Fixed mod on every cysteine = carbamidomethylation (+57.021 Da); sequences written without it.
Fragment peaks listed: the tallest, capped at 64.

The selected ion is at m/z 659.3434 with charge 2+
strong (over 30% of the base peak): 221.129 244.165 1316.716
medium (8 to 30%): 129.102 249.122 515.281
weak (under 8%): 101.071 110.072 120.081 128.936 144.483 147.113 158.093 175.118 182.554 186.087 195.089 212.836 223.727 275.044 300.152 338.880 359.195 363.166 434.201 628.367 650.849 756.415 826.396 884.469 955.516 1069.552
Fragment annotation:
mz,ion
147.113,y1
244.165,y2
359.195,y3
515.281,y5
628.367,y6
756.415,y7
884.469,y8
955.516,y9
1069.552,y10
249.122,b2
363.166,b3
434.201,b4
129.102,y1-H2O
221.129,a2
158.093,int(NA-CO)
186.087,int(NA)
101.071,immonium Q
120.081,immonium F
Leading candidate: TFNAQQLGVDPK
Match probability: 99%
Theoretical neutral mass: 1316.6725 Da | Precursor mass error: -0.2 ppm | Matched intensity: 58% | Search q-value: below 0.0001 | Protein: Putative electron transfer flavoprotein, subunit beta (etfB, A0A060HJ67) | Position in protein: 227-238 | Taxon: Nitrososphaera viennensis | Order taken from the database: T1-F2, G8-V9

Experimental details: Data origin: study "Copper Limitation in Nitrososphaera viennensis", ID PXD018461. Sample species: Nitrososphaera viennensis EN76. The study examines how the soil ammonia-oxidizing archaeon Nitrososphaera viennensis responds to copper limitation induced by the chelator TETA. Transcriptomics compared copper-limited and copper-replete cultures. Proteomics covered only two copper-limited cultures harvested on day 13, with no control proteomes. Sample conditions: strain: EN76; material: cells; treatment: copper limitation (TETA chelator); time: 13 days; extract: TRIzol protein extract. Enzyme used for proteolysis: trypsin. Instrument = Q Exactive Plus. The software merged each recognised isotope cluster into one peak at charge 1.